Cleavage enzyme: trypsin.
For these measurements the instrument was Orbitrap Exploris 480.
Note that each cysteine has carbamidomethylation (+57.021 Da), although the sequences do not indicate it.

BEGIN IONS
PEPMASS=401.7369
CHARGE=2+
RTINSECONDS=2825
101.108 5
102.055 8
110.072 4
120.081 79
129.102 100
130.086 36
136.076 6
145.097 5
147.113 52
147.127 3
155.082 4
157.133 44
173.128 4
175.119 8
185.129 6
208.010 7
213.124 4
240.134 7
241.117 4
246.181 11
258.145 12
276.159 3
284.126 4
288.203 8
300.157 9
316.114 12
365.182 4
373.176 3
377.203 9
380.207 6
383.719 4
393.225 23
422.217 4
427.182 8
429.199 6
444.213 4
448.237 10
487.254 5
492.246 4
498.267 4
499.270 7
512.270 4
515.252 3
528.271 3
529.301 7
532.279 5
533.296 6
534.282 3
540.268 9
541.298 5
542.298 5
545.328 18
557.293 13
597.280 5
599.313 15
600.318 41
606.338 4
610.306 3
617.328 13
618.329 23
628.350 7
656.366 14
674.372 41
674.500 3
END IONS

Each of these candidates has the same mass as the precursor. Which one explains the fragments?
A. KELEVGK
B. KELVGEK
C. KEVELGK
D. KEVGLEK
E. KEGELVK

E, sequence KEGELVK.

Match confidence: fairly high, 95%
Peak annotations:
ion	m/z
y1+ +K	147.113
y2+ +V	246.181
y5+ +GEL	545.328
y6+ +E	674.372
b2+ +KE	258.145
b4+ +GE	444.213
b5+ +L	557.293
b6+ +V	656.366
y1-H2O+	129.102
y1-NH3+	130.086
b2-H2O+	240.134
b2-NH3+	241.117
b4-NH3+	427.182
b5-NH3+	540.268
a1+	101.108
a5+	529.301
p-NH3++	393.225
internal GEL	300.157
internal EGE	316.114
internal EGEL	429.199
imm(E)	102.055